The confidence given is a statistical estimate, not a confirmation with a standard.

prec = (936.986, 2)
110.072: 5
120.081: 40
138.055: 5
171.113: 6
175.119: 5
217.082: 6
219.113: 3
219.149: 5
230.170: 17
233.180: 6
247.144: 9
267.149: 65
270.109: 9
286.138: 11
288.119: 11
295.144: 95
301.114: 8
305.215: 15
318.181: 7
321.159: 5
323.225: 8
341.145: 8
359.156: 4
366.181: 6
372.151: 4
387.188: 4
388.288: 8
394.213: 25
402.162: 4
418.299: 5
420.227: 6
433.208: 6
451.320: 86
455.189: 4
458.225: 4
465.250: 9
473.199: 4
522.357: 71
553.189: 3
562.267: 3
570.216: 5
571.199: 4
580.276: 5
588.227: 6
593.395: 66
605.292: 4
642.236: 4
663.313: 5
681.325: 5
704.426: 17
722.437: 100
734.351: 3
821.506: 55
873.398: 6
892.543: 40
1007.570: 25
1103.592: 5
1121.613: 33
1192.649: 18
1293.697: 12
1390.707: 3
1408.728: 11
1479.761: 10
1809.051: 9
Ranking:
- FFVADTANDAVEAAK[TMTpro], probability 99%
PTMs: a TMTpro tag on K15
Elemental formula: C78[13C]7H130N18[15N]2O27
Matched intensity: 87%
Protein match: succinate--CoA ligase (GDP-forming) (SUCLG2, A0A9F2W941)
Protein positions: 60-74
Protein's organism: Python bivittatus
Peak assignments:
110.072: 5 = n/a
120.081: 40 = immonium F
138.055: 5 = n/a
171.113: 6 = VA internal
175.119: 5 = n/a
217.082: 6 = DT internal
219.113: 3 = n/a
219.149: 5 = FV-CO internal
230.170: 17 = n/a
233.180: 6 = n/a
247.144: 9 = FV internal
267.149: 65 = a(2)
270.109: 9 = ADT-H2O internal
286.138: 11 = VAD internal
288.119: 11 = ADT internal
295.144: 95 = b(2)
301.114: 8 = AND internal
305.215: 15 = cleaved tag
318.181: 7 = FVA internal
321.159: 5 = n/a
323.225: 8 = n/a
341.145: 8 = n/a
359.156: 4 = ADTA internal
366.181: 6 = n/a
372.151: 4 = ANDA internal
387.188: 4 = VADT internal
388.288: 8 = n/a
394.213: 25 = b(3)
402.162: 4 = DTAN internal
418.299: 5 = n/a
420.227: 6 = n/a
433.208: 6 = FVAD internal
451.320: 86 = y(1)
455.189: 4 = n/a
458.225: 4 = n/a
465.250: 9 = b(4)
473.199: 4 = n/a
522.357: 71 = y(2)
553.189: 3 = n/a
562.267: 3 = b(5)-H2O
570.216: 5 = n/a
571.199: 4 = n/a
580.276: 5 = b(5)
588.227: 6 = n/a
593.395: 66 = y(3)
605.292: 4 = n/a
642.236: 4 = n/a
663.313: 5 = b(6)-H2O
681.325: 5 = b(6)
704.426: 17 = y(4)-H2O
722.437: 100 = y(4)
734.351: 3 = b(7)-H2O
821.506: 55 = y(5)
873.398: 6 = n/a
892.543: 40 = y(6)
1007.570: 25 = y(7)
1103.592: 5 = y(8)-H2O
1121.613: 33 = y(8)
1192.649: 18 = y(9)
1293.697: 12 = y(10)
1390.707: 3 = y(11)-H2O
1408.728: 11 = y(11)
1479.761: 10 = y(12)
1809.051: 9 = n/a

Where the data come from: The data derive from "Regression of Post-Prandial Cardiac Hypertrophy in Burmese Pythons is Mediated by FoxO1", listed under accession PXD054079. The sample is from Python bivittatus. The protein sample was treated with trypsin for digestion. Data acquired on Q Exactive HF-X. Charge deconvolution was applied to those fragments whose charge was readable.